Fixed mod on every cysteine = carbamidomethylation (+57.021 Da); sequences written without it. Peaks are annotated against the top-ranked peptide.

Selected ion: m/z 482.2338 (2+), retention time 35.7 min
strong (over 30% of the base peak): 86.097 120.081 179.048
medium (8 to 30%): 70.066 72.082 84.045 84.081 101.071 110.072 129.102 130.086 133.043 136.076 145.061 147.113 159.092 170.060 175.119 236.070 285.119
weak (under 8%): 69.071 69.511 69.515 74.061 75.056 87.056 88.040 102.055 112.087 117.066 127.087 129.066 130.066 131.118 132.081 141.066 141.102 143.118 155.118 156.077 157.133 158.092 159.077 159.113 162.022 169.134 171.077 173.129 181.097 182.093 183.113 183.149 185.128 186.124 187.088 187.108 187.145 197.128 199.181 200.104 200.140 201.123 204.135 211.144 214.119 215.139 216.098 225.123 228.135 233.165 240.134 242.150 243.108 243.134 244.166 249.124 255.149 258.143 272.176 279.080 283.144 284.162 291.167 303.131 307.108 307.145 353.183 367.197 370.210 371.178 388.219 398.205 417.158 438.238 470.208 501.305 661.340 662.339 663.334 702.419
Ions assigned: 86.097 -> immonium L/I, 179.048 -> y1, 236.070 -> y2, 101.071 -> immonium Q, 133.043 -> immonium C(cam), 84.045 -> immonium Q-17, 285.119 -> b4-18, 145.061 -> b2, 216.098 -> b3, 307.108 -> y3, 398.205 -> b5-18, 303.131 -> b4, 417.158 -> y4-18, 370.210 -> int. LQAG, 117.066 -> a2, 661.340 -> y6
Call: SGASILQAGC (confidence 99%)
Elemental formula: C38H66N12O15S
Theoretical neutral mass: 962.4491 Da
Error: +4.1 ppm
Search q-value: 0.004
Taxon: Homo sapiens
Termini: one end was not made by the enzyme
Residues whose order the peaks leave open: S1-G2, I5-Q7

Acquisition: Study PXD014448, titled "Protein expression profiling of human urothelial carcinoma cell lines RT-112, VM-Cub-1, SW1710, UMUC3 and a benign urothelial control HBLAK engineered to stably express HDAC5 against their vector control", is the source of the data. The sample is from Homo sapiens. Conditions of this sample: strain: UM-UC-3; material: cultured cells; genotype: HDAC5 overexpression (lentiviral); health: urothelial carcinoma; medium: DMEM GlutaMAX with 10% fetal calf serum. Proteins were cut into peptides with trypsin. Instrument used: Q Exactive. Fragmentation used: HCD.